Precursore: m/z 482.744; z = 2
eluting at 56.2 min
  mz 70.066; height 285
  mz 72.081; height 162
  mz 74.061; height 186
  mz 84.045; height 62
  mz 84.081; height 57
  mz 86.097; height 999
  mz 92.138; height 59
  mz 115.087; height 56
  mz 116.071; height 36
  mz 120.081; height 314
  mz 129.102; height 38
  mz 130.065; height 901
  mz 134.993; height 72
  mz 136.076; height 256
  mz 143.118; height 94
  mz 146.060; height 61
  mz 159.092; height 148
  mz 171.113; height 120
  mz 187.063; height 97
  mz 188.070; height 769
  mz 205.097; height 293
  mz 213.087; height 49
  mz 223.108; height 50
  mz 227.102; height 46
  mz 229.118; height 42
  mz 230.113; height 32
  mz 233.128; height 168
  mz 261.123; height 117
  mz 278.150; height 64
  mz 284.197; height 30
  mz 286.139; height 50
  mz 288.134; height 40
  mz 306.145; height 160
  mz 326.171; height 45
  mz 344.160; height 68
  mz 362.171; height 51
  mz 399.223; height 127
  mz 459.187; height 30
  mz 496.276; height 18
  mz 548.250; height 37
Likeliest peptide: LGIDPYTW [very high, 99%]
Share of listed intensity explained: 54%; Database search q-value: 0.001; Measured neutral mass: 963.473 Da; Order not shown by the fragments: L1-G2
Assigned peaks: imm P 70.066; imm T 74.061; imm L/I 86.097; imm Y 136.076; a2+ 143.118; imm W 159.092; b2+ 171.113; y1+ 205.097; int(DP) 213.087; int(ID) 229.118; int(PY-CO) 233.128; int(PY) 261.123; b3+ 284.197; int(GID) 286.139; y2-H2O+ 288.134; y2+ 306.145; int(IDP) 326.171; int(PYT-H2O) 344.160; int(PYT) 362.171; b4+ 399.223; b5+ 496.276; y4-H2O+ 548.250

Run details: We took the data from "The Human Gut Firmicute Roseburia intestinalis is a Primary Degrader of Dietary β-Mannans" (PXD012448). The sample was sourced from Roseburia intestinalis L1-82. The study asks how the gut Firmicute Roseburia intestinalis degrades dietary β-mannans. Cultures grown on YCFA with glucose or acetylated galactoglucomannan (AcGGM) as sole carbon source were compared by label-free proteomics of gel-fractionated proteins. Conditions of this sample: strain: L1-82; genome: PRJNA30005; medium: YCFA with 0.5% glucose; time: mid-exponential phase. Protease: trypsin. MS/MS on Q Exactive, fragmentation by HCD.